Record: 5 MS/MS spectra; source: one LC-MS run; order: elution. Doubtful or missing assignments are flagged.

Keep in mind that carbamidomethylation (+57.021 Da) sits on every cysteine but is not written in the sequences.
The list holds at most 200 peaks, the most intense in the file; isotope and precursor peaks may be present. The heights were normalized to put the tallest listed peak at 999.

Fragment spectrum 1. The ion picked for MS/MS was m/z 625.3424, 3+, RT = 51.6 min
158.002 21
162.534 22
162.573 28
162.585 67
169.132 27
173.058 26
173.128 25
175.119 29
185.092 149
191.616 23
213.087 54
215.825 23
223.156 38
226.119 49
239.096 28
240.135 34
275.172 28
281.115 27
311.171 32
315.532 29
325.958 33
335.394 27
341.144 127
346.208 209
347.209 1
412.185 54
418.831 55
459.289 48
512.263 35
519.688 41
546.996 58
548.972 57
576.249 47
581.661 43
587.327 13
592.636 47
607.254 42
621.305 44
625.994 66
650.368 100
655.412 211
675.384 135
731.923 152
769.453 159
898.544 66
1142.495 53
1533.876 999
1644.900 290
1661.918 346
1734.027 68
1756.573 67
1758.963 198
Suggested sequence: DPQALSDHLKNPVIAQK (confident, 99%)
Peak identities:
185.092,a2
213.087,b2
226.119,int. PQ
275.172,y2
311.171,int. NPV
341.144,b3
346.208,y3
347.209,y3 iso1
412.185,b4
459.289,y4
655.412,y6
675.384,y12 2+
731.923,y13 2+
769.453,y7
1533.876,y14
1644.900,y15-NH3
1661.918,y15
1758.963,y16

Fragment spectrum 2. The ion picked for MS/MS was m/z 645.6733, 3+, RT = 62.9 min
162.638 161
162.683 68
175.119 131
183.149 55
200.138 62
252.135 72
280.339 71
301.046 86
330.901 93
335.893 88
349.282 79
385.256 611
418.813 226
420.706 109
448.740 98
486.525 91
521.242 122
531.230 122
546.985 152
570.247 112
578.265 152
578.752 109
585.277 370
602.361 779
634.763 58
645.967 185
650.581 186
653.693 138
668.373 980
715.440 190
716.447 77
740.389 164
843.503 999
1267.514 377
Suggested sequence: KAGS(+79.97)PKQESVGALGGLSLR (likely, 70%); or KAGSPKQES(+79.97)VGALGGLSLR (unlikely, 20%)
Positional isomers that this scan does not fully resolve.
Peak identities, assuming the first:
175.119,y1
200.138,b2
602.361,y6
715.440,y7
716.447,y7 iso1
843.503,y9

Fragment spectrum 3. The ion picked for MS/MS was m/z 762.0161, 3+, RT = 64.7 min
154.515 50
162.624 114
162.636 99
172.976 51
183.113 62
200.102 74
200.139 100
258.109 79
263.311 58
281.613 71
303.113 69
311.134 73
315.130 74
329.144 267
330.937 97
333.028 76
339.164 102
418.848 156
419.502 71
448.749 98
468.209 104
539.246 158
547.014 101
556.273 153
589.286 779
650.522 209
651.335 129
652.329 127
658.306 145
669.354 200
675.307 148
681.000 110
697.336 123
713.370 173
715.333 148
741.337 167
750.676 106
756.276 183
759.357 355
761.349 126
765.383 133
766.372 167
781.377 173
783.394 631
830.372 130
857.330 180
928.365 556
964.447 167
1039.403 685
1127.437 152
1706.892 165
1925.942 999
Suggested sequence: QVQEAIGGISSSAQATS(+79.97)PTDEK (probable, 90%)
Peak identities:
200.102,int. AQ
200.139,a2
258.109,int. QE
311.134,int. QEA-H2O
329.144,int. QEA
339.164,b3-NH3
468.209,b4-NH3
539.246,b5-NH3
556.273,b5
589.286,y5
651.335,b6-H2O
652.329,b6-NH3
658.306,y6-H3PO4
669.354,b6
756.276,y6
759.357,y7-H3PO4
765.383,b8-H2O
766.372,b8-NH3
783.394,b8
857.330,y7
928.365,y8
1039.403,y9-NH3

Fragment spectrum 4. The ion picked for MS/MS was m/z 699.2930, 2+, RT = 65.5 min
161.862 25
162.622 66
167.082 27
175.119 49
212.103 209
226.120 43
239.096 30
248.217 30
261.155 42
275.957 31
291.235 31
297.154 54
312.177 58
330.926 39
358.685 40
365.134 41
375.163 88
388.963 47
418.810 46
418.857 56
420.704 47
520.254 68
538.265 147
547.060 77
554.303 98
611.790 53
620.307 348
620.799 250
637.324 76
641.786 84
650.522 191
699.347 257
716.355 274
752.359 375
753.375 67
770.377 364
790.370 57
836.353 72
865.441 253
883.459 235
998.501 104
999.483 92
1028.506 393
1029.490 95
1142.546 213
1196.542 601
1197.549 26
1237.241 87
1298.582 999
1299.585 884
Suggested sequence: MS(+79.97)TDLSELEHR (likely, 70%); or MST(+79.97)DLSELEHR (unlikely, 30%)
Positional isomers that this scan does not fully resolve.
Peak identities, assuming the first:
175.119,y1
312.177,y2
554.303,y4
752.359,y6-H2O
770.377,y6
883.459,y7

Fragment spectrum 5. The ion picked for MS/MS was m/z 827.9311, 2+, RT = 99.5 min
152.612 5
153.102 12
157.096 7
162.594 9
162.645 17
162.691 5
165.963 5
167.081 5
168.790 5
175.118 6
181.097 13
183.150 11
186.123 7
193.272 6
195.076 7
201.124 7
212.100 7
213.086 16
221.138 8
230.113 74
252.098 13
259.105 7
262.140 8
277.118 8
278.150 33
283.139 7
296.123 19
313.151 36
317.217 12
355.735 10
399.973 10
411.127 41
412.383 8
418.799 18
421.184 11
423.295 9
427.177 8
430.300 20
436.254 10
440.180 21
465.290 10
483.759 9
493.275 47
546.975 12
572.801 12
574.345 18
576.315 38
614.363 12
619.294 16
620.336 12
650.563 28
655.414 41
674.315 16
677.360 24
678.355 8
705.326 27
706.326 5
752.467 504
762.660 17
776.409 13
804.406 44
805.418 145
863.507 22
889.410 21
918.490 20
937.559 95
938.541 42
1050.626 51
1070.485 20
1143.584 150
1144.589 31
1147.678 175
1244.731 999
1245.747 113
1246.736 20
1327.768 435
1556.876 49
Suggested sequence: TQT(+79.97)PPLGQPPQLGLK (confident, 99%)
Peak identities:
212.100,b2-H2O
213.086,b2-NH3
230.113,b2
283.139,int. GQP
313.151,b3-H3PO4
317.217,y3
411.127,b3
430.300,y4
436.254,int. PPQL
493.275,int. PPLGQ
574.345,y11 2+
614.363,y12-NH3 2+
620.336,b6-H3PO4
655.414,y6
677.360,b7-H3PO4
752.467,y7
805.418,b8-H3PO4
863.507,y8-NH3
937.559,y9
1050.626,y10
1147.678,y11
1244.731,y12
1327.768,y13-H3PO4

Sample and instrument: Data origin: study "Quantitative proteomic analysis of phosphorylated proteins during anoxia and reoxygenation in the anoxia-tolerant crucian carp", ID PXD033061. Material from Carassius carassius was analysed. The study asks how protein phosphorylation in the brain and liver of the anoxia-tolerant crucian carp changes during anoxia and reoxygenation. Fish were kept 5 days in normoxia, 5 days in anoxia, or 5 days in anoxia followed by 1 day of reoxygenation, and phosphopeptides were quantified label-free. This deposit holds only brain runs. Enzyme: trypsin. The mass spectrometer used for acquisition was Q Exactive.